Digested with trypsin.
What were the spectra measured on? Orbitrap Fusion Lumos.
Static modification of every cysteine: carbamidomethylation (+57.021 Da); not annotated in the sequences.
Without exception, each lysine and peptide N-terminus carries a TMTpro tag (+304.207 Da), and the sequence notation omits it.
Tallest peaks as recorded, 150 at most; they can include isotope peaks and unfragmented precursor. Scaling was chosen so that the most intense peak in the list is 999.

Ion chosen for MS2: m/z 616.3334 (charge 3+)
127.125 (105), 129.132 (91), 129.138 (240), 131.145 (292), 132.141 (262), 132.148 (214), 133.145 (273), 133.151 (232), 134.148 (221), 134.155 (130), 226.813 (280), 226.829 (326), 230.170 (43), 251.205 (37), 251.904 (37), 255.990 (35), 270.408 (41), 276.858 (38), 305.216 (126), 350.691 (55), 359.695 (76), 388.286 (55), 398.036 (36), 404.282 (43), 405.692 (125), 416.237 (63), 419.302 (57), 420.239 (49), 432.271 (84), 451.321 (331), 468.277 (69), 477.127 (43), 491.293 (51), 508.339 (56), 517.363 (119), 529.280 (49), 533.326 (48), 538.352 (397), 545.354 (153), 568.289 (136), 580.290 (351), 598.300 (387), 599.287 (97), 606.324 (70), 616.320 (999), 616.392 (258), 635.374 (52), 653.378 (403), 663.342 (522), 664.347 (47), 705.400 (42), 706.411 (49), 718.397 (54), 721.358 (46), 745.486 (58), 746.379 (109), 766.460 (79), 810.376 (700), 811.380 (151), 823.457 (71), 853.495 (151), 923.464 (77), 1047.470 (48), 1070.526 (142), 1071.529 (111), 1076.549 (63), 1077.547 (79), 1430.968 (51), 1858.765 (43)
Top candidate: WDGM(ox)LASLDSK (confident, 99%)
Modified residues: oxidation on M4 | Formula: C69[13C]14H133N15[15N]4O25S | Error: -0.4 ppm | Neutral mass: 1845.978 Da | Order not fixed by the main ion series: none
Peak assignments: 127.13: reporter; 129.13: reporter; 129.14: reporter; 131.15: reporter; 132.14: reporter; 132.15: reporter; 133.15: reporter; 133.15: reporter; 134.15: reporter; 134.16: reporter; 305.22: tag ion; 451.32: y1; 491.29: b1; 538.35: y2; 606.32: b2; 635.37: y3-H2O; 653.38: y3; 663.34: b3; 664.35: b3 isotope; 746.38: b4-CH4SO; 766.46: y4; 810.38: b4; 811.38: b4 isotope; 853.50: y5; 923.46: b5